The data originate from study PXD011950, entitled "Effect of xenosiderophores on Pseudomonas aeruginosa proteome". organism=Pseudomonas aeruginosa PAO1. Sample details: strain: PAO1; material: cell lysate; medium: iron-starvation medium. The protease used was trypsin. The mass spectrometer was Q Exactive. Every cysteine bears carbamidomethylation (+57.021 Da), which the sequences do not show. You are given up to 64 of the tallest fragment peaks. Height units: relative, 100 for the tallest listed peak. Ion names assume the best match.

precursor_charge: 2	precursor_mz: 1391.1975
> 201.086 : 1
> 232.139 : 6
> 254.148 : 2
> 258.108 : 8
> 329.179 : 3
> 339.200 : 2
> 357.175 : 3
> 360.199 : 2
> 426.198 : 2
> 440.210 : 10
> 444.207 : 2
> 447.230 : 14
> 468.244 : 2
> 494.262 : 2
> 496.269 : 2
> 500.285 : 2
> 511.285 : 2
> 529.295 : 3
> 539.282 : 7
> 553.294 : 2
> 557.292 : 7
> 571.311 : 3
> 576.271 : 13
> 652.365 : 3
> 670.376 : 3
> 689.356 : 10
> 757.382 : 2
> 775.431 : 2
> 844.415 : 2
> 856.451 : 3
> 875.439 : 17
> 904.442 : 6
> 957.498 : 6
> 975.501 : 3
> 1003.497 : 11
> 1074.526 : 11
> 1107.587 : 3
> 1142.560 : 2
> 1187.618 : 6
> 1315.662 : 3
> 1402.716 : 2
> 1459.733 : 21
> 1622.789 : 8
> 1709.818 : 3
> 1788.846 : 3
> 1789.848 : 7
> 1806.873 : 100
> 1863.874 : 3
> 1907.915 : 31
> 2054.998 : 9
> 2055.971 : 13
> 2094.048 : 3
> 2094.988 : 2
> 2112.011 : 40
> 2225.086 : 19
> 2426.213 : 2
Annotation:
y(2): 232.139
y(3): 360.199
y(4): 447.230
y(5): 576.271
y(6): 689.356
y(7): 875.439
y(8): 1003.497
y(9): 1074.526
y(10): 1187.618
y(11): 1315.662
y(12): 1402.716
y(13): 1459.733
y(14): 1622.789
y(15): 1709.818
y(16): 1806.873
y(17): 1907.915
y(18): 2054.998
y(19): 2112.011
y(20): 2225.086
b(2): 201.086
b(3): 258.108
b(4): 357.175
b(5): 444.207
b(6): 557.292
b(7): 670.376
b(10): 975.501
y(16)-H2O: 1788.846
y(16)-NH3: 1789.848
y(19)-NH3: 2094.988
b(5)-H2O: 426.198
b(6)-H2O: 539.282
b(7)-H2O: 652.365
b(9)-H2O: 856.451
b(10)-H2O: 957.498
a(4): 329.179
a(6): 529.295
Sequence: AEGVSILGFTPSYGSQLAQWLESQGR
Confidence: secure, 99%
Also possible: nothing close
Monoisotopic mass: 2780.3770 Da
Explained intensity: 86%
Bonds covered: 23 of 25
Taxon: Pseudomonas aeruginosa
Stretches of unproven order: A1-E2, G25-R26